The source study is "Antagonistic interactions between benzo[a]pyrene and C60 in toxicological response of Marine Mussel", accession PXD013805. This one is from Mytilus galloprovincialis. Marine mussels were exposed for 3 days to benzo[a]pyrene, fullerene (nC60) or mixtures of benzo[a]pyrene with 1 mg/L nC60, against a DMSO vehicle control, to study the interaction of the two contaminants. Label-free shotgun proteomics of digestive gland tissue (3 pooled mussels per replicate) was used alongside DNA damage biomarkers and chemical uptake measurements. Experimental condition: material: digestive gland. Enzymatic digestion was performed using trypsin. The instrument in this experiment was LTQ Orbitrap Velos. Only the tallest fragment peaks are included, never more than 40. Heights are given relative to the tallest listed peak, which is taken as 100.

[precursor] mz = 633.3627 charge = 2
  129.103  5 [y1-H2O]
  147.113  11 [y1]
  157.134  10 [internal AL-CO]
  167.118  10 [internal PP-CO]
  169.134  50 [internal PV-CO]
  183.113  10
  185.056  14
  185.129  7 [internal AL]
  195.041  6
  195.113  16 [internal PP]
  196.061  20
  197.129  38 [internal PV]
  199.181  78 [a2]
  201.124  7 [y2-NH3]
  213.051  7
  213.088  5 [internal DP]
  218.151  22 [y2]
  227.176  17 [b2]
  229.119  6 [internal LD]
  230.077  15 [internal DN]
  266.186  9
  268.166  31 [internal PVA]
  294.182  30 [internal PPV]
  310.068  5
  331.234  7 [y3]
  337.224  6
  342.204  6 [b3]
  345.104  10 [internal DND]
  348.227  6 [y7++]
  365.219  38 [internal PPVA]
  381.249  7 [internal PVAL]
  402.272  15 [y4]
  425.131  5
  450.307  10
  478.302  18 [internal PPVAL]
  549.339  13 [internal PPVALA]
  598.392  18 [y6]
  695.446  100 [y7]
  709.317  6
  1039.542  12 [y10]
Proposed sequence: LLDNDPPVALAK - 99%
Mods: none
Elemental formula: C57H96N14O18
Precursor mass error: +6.4 ppm
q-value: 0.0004
Protein match: Protein disulfide-isomerase (MGAL_10B041861, A0A8B6G1S8)